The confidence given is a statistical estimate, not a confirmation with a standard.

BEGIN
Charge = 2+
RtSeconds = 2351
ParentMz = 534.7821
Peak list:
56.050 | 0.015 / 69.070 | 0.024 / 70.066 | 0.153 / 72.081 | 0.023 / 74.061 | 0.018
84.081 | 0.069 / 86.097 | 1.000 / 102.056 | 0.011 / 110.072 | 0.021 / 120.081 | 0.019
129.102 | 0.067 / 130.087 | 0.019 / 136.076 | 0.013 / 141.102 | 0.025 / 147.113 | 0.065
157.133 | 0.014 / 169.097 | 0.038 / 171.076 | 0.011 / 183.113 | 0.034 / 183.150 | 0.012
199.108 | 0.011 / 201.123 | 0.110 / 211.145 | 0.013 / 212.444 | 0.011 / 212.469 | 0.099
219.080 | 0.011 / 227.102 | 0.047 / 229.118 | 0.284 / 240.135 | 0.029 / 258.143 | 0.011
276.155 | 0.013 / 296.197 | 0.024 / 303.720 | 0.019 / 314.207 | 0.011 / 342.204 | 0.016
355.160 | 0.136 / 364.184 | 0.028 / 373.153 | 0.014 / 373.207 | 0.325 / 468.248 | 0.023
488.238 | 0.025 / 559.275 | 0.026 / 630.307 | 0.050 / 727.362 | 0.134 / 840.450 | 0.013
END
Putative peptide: IDLPAADPEK
Reliability: 99%
Modifications: none
Formula: C47H77N11O17
Calculated monoisotopic mass: 1067.5499 Da
Intensity explained: 87%
Bonds covered: 8 of 9
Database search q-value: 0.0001
Protein: Elongation factor 4 (lepA, A0A3F3HCZ3)
Protein positions: 145-154
Species: Fructobacillus tropaeoli
Neutral mass: 1067.550 Da
Order not shown by the fragments: I1-D2
Fragment ions: 70.066 is immonium P | 84.081 is immonium K-NH3 | 86.097 is immonium L/I | 102.056 is immonium E | 129.102 is y1-H2O | 130.087 is y1-NH3 | 141.102 is internal PA-CO | 147.113 is y1 | 169.097 is internal PA | 183.150 is internal LP-CO | 199.108 is internal PE-CO | 201.123 is a2 | 211.145 is internal LP | 227.102 is internal PE | 229.118 is b2 | 240.135 is internal PAA | 258.143 is y2-H2O | 276.155 is y2 | 314.207 is a3 | 342.204 is b3 | 355.160 is internal PAAD | 364.184 is y7²⁺ | 373.207 is y3 | 488.238 is y4 | 559.275 is y5 | 630.307 is y6 | 727.362 is y7 | 840.450 is y8

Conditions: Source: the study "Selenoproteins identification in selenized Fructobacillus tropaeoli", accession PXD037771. The sample analysed here came from Fructobacillus tropaeoli. Protein cleavage by trypsin. Precursors were fragmented using HCD; instrument: Q Exactive HF.